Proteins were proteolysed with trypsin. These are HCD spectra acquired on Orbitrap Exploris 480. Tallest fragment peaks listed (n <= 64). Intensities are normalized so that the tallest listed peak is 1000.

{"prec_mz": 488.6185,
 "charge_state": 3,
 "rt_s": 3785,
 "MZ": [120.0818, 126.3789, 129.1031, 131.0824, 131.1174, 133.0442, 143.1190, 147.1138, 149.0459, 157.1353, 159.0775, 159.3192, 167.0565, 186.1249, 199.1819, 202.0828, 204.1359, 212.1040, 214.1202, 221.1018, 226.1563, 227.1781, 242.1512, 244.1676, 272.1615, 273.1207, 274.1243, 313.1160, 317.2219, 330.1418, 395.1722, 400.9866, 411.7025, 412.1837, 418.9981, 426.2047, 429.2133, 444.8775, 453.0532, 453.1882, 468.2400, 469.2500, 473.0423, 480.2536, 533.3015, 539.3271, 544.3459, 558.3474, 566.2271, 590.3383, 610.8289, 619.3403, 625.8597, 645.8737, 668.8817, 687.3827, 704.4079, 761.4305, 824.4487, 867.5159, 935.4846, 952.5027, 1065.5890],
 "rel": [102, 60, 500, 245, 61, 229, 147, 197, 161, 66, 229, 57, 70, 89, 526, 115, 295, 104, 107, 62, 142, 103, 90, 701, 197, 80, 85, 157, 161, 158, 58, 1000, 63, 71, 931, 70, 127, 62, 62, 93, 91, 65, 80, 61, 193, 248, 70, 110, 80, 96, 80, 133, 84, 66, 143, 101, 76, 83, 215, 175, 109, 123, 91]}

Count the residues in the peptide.
Residues: 14.

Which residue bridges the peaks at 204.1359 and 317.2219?
A residue mass of 113.0841, that of leucine or isoleucine (L/I), matches the observed gap of 113.0860.

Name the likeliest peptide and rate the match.
LLC(cam)PLSHVGAVIGK
Certainty: very strong

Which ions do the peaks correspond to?
y1+ 147.1138, y2+ 204.1359, y3+ 317.2219, y5++ 244.1676, y6+ 544.3459, y9+ 867.5159, y11++ 539.3271, y12++ 619.3403, b2+ 227.1781, y1-H2O+ 129.1031, y2-H2O+ 186.1249, y12-NH3++ 610.8289, b9-H2O++ 480.2536, a2+ 199.1819, C(cam) immonium 133.0442

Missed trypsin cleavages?
It has none.

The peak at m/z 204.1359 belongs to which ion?
m/z 204.1359 is assigned as y2+, that is, the last 2 residues (GK), charge 1+.

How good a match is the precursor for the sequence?
The error is +0.5 ppm relative to the theoretical m/z of 488.6183.

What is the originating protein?
KH domain-containing protein HEN4 (HEN4, F4KDN0), residues 51 to 64 (other genes whose proteins hold it: 4).